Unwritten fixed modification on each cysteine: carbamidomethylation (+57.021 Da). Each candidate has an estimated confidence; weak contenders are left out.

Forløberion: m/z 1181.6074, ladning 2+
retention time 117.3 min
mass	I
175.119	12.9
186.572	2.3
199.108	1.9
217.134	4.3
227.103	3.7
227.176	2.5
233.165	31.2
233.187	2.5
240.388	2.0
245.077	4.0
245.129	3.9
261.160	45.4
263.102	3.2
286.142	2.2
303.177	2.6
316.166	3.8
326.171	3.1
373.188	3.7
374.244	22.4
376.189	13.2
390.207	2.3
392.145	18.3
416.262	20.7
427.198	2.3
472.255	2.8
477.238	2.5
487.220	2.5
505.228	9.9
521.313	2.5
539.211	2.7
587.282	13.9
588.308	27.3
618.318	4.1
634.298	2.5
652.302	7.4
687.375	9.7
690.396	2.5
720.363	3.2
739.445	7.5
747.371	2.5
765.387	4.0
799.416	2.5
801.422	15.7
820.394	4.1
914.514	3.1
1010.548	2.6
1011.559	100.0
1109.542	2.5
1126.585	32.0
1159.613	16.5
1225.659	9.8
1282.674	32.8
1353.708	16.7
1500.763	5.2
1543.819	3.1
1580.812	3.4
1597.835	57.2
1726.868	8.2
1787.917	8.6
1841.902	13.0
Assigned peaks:
175.119	y1
303.177	y2
416.262	y3
588.308	y5
687.375	y6
801.422	y7
914.514	y8
1011.559	y9
1126.585	y10
1225.659	y11
1282.674	y12
1353.708	y13
1597.835	y15
799.416	y15²⁺
1726.868	y16
1841.902	y17
261.160	b2
374.244	b3
521.313	b4
765.387	b6
1580.812	y15-NH3
747.371	b6-H2O
233.165	a2
199.108	internal EP-CO
217.134	internal PF-CO
227.103	internal EP
227.176	internal IL
245.077	internal DE
245.129	internal PF
263.102	internal FD
286.142	internal GDL
316.166	internal PFA
326.171	internal DPI
373.188	internal PFAG
376.189	internal LFD
392.145	internal FDE
472.255	internal PFAGV
505.228	internal LFDE
587.282	internal PFAGVD
Interpretation: FILFDEPFAGVDPINVGDLQR, 99%
PTMs: none
Formula: C110H164N26O32
Error: -0.1 ppm
Backbone bonds with an ion: 17 of 20
Protein match: Lipopolysaccharide export system ATP-binding protein LptB (MXAN_1060, Q1DDF2)
Protein positions: 160-180
Precursor neutral mass: 2361.200 Da
Order taken from the database: F1-I2, P7-F8, G17-D18

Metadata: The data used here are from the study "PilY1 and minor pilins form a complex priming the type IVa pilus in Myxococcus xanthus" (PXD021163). Sample: Myxococcus xanthus DK 1622. Sample details: strain: DK1622 derivative. Proteolysis was carried out with trypsin. Note that the instrument was Q Exactive.